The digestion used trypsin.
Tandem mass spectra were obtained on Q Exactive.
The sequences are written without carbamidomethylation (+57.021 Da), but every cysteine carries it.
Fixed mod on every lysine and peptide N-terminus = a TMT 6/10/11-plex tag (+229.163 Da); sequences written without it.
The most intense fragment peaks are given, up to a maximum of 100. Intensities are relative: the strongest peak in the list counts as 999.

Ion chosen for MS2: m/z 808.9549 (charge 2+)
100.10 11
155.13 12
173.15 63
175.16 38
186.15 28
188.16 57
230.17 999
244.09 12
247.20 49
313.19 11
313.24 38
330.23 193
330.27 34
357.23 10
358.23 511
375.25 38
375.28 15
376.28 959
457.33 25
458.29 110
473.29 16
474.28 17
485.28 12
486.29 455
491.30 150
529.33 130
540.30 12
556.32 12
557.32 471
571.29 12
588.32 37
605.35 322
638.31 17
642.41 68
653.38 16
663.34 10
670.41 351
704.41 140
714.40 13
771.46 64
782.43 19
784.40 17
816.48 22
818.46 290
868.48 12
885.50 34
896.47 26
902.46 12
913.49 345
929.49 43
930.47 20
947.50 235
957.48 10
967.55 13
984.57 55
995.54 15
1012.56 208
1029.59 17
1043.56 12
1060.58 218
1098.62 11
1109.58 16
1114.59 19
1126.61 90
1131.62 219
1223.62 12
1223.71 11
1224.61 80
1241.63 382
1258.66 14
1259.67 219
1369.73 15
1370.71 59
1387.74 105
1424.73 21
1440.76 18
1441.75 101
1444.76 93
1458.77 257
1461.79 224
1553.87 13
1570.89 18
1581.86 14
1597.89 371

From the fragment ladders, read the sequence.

Precursor at m/z 808.9549 and 2+, hence neutral mass 1615.895 Da.

y series | from C-terminus | start H2O + H+ (19.018):
y1 376.28: +357.26 = K(+229.16)
y2 491.30: +115.02 = D
y3 605.35: +114.05 = N
y4 704.41: +99.06 = V
y5 818.46: +114.05 = N
y6 947.50: +129.04 = E
y7 1060.58: +113.08 = L/I
y8 1131.62: +71.04 = A
y9 1259.67: +128.05 = Q
From the last y ion to the whole peptide (MH+): 357.23 = Q with the terminal +229.16

Stepping through the b ions from the N-terminus, beginning from a proton (1.007):
b1 358.23: +357.22 = Q with the terminal +229.16
b2 486.29: +128.06 = Q
b3 557.32: +71.03 = A
b4 670.41: +113.09 = L/I
b6 913.49: +243.08 = a gap that may be D + Q, or E + N (this step gives no order)
b7 1012.56: +99.07 = V
b8 1126.61: +114.05 = N
b9 1241.63: +115.02 = D
Between the last b ion and the whole peptide (MH+ - H2O): 357.26 = K(+229.16)

Peptide match QQALENVNDK; calc. mass 1615.894 Da. The mass differences alone cannot distinguish L from I.

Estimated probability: 99%
Interpreted peaks: 376.28 is y1 | 491.30 is y2 | 605.35 is y3 | 704.41 is y4 | 818.46 is y5 | 947.50 is y6 | 1060.58 is y7 | 1131.62 is y8 | 1259.67 is y9 | 358.23 is b1 | 486.29 is b2 | 557.32 is b3 | 670.41 is b4 | 913.49 is b6 | 1012.56 is b7 | 1126.61 is b8 | 1241.63 is b9 | 473.29 is y2-H2O | 474.28 is y2-NH3 | 588.32 is y3-NH3 | 929.49 is y6-H2O | 930.47 is y6-NH3 | 1043.56 is y7-NH3 | 1114.59 is y8-NH3 | 540.30 is b3-NH3 | 653.38 is b4-NH3 | 782.43 is b5-NH3 | 896.47 is b6-NH3 | 995.54 is b7-NH3 | 1109.58 is b8-NH3 | 1223.62 is b9-H2O | 1224.61 is b9-NH3 | 330.23 is a1 | 458.29 is a2 | 529.33 is a3 | 642.41 is a4 | 885.50 is a6 | 984.57 is a7 | 1098.62 is a8 | 244.09 is int(EN) | 313.19 is int(QAL) | 230.17 is intact tag